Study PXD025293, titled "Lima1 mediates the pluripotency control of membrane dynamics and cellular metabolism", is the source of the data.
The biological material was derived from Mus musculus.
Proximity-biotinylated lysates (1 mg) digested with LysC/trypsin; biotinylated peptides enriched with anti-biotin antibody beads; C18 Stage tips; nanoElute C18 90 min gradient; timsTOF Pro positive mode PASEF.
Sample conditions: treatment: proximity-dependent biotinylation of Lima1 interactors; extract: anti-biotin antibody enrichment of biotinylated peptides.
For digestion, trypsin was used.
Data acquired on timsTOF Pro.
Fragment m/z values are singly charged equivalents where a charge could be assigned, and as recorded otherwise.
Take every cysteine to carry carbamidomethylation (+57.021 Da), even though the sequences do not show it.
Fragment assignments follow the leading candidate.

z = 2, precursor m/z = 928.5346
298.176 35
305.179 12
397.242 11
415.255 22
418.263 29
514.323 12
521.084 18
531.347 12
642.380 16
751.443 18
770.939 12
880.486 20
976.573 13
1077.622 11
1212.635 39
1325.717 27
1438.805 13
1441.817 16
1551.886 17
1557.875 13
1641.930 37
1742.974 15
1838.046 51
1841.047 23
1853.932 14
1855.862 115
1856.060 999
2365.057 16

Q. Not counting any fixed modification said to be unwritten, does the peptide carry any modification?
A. None to report.

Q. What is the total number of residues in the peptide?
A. The peptide has 17 residues.

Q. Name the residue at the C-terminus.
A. K, that is, lysine.

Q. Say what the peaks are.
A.
298.176 b3-H2O
305.179 y3
397.242 b4-H2O
415.255 b4
418.263 y4
514.323 b5
531.347 y5
642.380 b6
770.939 y14++
880.486 b8
976.573 y9
1077.622 y10
1212.635 b11
1325.717 b12
1438.805 b13
1441.817 y13
1551.886 b14
1641.930 y15
1742.974 y16
1856.060 parent

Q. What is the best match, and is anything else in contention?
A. ITTVVQHTFQGLILASK
Confidence in the match: 99%